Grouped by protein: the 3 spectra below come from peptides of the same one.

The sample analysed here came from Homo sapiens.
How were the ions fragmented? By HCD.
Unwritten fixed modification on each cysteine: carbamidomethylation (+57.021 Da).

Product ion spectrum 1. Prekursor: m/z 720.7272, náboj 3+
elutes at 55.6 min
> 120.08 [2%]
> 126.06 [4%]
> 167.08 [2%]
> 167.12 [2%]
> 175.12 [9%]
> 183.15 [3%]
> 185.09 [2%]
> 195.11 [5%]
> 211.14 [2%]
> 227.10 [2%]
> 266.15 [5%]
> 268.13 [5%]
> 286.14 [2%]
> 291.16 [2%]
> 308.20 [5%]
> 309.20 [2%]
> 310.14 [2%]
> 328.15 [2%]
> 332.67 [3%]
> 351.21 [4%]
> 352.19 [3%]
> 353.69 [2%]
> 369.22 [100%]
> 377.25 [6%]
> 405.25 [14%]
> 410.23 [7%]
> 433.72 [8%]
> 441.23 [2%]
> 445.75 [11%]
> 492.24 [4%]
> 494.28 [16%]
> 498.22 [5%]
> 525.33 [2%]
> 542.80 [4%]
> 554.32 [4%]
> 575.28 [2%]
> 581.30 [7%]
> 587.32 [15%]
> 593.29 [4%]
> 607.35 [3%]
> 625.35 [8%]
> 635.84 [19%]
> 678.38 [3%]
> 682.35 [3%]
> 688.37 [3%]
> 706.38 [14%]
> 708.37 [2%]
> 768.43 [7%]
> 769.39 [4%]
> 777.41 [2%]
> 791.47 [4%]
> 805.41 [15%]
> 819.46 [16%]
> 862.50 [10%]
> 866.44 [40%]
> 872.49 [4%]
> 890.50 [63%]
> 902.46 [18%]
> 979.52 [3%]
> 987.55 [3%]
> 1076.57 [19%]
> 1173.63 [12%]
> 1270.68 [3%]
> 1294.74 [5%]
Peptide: PPAPETLLAPPPLPSTPDPPR (99%)
Labelled peaks: {"167.08": "internal PS-H2O", "167.12": "a2", "175.12": "y1", "183.15": "internal PL-CO", "185.09": "internal PS", "195.11": "b2", "211.14": "internal PL", "227.10": "internal PE", "266.15": "b3", "268.13": "internal PST-H2O", "286.14": "internal PST", "291.16": "y5^2+", "308.20": "internal PPL", "310.14": "internal PDP", "328.15": "internal PET", "332.67": "y6-H2O^2+", "351.21": "y3-H2O", "352.19": "y3-NH3", "369.22": "y3", "405.25": "internal PPPL", "433.72": "y8^2+", "441.23": "internal PETL", "492.24": "b5", "498.22": "internal PSTPD", "554.32": "internal PETLL", "575.28": "b6-H2O", "581.30": "y5", "587.32": "y11^2+", "593.29": "b6", "625.35": "internal PETLLA", "635.84": "y12^2+", "678.38": "a7", "682.35": "y6", "688.37": "b7-H2O", "706.38": "b7", "791.47": "a8", "819.46": "b8", "862.50": "a9", "866.44": "y8", "872.49": "b9-H2O", "890.50": "b9", "979.52": "y9", "987.55": "b10", "1076.57": "y10", "1173.63": "y11", "1270.68": "y12", "1294.74": "b13"}

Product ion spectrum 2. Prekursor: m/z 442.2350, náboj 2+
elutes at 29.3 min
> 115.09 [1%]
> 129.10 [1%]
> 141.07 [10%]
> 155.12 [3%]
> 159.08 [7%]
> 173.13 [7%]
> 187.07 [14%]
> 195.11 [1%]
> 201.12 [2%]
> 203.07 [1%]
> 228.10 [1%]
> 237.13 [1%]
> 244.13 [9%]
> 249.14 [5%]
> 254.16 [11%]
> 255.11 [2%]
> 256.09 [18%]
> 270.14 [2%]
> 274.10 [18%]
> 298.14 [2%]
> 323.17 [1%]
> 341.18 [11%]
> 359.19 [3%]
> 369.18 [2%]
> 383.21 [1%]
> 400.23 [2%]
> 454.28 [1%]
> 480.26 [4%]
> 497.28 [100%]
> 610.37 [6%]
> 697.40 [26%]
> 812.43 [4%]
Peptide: ADSLPRPQ (99%)
Labelled peaks: {"159.08": "a2", "173.13": "internal SL-CO", "187.07": "b2", "201.12": "internal SL", "203.07": "internal DS", "244.13": "y2", "249.14": "y4^2+", "254.16": "internal PR", "256.09": "b3-H2O", "274.10": "b3", "369.18": "b4-H2O", "383.21": "y3-NH3", "400.23": "y3", "454.28": "internal SLPR", "480.26": "y4-NH3", "497.28": "y4", "610.37": "y5", "697.40": "y6", "812.43": "y7"}

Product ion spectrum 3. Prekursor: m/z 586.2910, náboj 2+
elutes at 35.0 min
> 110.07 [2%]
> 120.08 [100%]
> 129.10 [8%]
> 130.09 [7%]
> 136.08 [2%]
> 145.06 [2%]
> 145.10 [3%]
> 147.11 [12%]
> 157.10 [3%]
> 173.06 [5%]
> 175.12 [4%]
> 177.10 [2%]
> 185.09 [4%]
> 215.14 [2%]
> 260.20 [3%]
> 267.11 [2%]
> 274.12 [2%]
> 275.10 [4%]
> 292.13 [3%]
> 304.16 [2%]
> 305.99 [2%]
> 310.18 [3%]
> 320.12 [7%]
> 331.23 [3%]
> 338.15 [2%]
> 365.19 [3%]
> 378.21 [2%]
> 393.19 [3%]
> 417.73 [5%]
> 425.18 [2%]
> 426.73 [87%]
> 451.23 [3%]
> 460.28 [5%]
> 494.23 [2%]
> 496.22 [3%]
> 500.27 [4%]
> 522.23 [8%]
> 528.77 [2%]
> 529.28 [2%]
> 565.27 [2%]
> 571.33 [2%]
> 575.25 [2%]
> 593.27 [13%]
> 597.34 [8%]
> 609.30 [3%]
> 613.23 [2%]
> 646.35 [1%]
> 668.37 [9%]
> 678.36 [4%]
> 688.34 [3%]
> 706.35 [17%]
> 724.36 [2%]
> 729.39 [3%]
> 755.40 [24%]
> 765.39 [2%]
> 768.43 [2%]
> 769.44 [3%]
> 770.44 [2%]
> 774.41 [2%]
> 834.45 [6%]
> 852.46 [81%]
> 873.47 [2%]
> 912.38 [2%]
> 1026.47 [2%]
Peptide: N(+0.98)GFPSAHEALK (99%)
Labelled peaks: {"110.07": "immonium H", "120.08": "immonium F", "129.10": "y1-H2O", "130.09": "y1-NH3", "145.06": "a2", "147.11": "y1", "157.10": "internal PS-CO", "173.06": "b2", "185.09": "internal PS", "260.20": "y2", "267.11": "internal HE", "292.13": "a3", "320.12": "b3", "331.23": "y3", "338.15": "internal AHE", "378.21": "y7^2+", "393.19": "internal PSAH", "417.73": "y8-H2O^2+", "425.18": "internal SAHE", "426.73": "y8^2+", "451.23": "internal HEAL", "460.28": "y4", "500.27": "y9^2+", "528.77": "y10^2+", "593.27": "internal PSAHEA", "597.34": "y5", "668.37": "y6", "755.40": "y7", "834.45": "y8-H2O", "852.46": "y8", "912.38": "b9"}

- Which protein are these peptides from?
  Proline and serine-rich protein 2 (PROSER2, Q86WR7).

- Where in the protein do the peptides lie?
  PPAPETLLAPPPLPSTPDPPR (152-172), NGFPSAHEALK (343-353), ADSLPRPQ (398-405).

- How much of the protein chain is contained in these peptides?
  The sequence coverage is 40 of 435 residues, equal to 9%.